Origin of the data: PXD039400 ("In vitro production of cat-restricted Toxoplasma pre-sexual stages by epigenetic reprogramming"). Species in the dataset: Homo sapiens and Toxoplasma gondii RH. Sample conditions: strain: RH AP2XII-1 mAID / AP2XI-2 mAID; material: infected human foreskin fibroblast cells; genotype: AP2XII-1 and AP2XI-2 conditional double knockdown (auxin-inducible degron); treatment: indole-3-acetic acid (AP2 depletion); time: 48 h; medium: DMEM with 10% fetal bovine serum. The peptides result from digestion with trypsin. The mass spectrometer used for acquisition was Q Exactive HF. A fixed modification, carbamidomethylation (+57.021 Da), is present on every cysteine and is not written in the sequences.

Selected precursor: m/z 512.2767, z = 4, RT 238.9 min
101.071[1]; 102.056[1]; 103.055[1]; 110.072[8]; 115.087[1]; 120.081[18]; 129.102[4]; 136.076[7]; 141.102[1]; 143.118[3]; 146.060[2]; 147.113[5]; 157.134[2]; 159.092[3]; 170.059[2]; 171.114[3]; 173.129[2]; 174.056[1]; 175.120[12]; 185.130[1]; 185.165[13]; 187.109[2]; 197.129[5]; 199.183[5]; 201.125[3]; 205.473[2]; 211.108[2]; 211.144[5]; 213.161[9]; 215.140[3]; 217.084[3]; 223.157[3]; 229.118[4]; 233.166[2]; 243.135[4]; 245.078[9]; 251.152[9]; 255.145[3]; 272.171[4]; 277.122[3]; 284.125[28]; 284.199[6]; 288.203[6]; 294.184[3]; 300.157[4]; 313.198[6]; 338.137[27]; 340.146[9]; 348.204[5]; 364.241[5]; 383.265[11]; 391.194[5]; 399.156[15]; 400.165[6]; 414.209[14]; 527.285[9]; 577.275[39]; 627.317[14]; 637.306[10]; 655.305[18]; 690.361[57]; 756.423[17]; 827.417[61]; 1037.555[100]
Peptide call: KYSEFIQLPIHIWSER
Est. probability: 90%
Modifications: none
Chemical formula: C97H144N24O25
Matched intensity: 61%
Bond coverage: 7 of 15
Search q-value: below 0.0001
Measured neutral mass: 2045.078 Da
Stretches of unproven order: K1-F5, I6-L8, P9-I10, S14-E15
Fragment ions: Imm-Q (101.071), Imm-E (102.056), Imm-H (110.072), Imm-F (120.081), Imm-Y (136.076), Imm-W (159.092), y1 (175.120), int. LP (211.144), int. SE (217.084), int. IH-CO (223.157), int. IH (251.152), int. PIH (348.204), y3 (391.194), y6²⁺ (414.209), y4 (577.275), a5 (627.317), b5-H2O (637.306), b5 (655.305), y5 (690.361), y6 (827.417), y8 (1037.555)